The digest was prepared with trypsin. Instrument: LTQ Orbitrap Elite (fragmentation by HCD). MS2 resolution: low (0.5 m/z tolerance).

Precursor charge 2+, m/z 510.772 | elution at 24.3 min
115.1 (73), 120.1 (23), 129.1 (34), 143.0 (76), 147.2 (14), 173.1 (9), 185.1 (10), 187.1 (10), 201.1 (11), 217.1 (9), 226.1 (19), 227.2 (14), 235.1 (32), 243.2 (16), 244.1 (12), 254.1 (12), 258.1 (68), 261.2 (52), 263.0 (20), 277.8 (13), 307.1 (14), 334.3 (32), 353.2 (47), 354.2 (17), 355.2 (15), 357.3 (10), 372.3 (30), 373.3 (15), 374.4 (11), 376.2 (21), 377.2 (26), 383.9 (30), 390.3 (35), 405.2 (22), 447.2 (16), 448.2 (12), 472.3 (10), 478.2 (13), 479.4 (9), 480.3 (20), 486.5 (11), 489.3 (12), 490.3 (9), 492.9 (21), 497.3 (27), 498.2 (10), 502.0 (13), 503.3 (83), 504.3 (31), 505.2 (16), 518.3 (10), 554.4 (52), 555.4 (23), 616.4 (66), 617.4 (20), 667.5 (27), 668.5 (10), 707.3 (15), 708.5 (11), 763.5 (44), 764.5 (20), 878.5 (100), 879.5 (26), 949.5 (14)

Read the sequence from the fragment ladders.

From precursor m/z 510.772 and charge 2+, the neutral mass comes to 1019.529 Da.

The y ladder begins at 19.018 (water plus a proton) and is read from the C-terminus:
y1 147.2: +128.2 = K/Q
y2 261.2: +114.0 = N
y3 390.3: +129.1 = E
y4 503.3: +113.0 = L/I
y5 616.4: +113.1 = L/I
y6 763.5: +147.1 = F
y7 878.5: +115.0 = D
y8 949.5: +71.0 = A
Intact peptide (MH+) less the final y ion: 71.0 = A

b-ion ladder, read starting at the N-terminus, from a single proton (1.007):
b2 143.0: +142.0 = a mass that would fit A + A
b3 258.1: +115.1 = D
b4 405.2: +147.1 = F
b5 518.3: +113.1 = L/I

The matched sequence, AADFIIENK, has a theoretical mass of 1019.529 Da. Caveat: nothing in these steps tells L from I or K from Q.

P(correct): 99%
Assigned peaks: 115.1 a2, 120.1 Imm-F, 129.1 y1-H2O, 143.0 b2, 147.2 y1, 258.1 b3, 261.2 y2, 372.3 y3-H2O, 377.2 a4, 390.3 y3, 405.2 b4, 502.0 precursor-H2O^2, 503.3 y4, 504.3 y4 isotope, 518.3 b5, 616.4 y5, 617.4 y5 isotope, 763.5 y6, 764.5 y6 isotope, 878.5 y7, 879.5 y7 isotope, 949.5 y8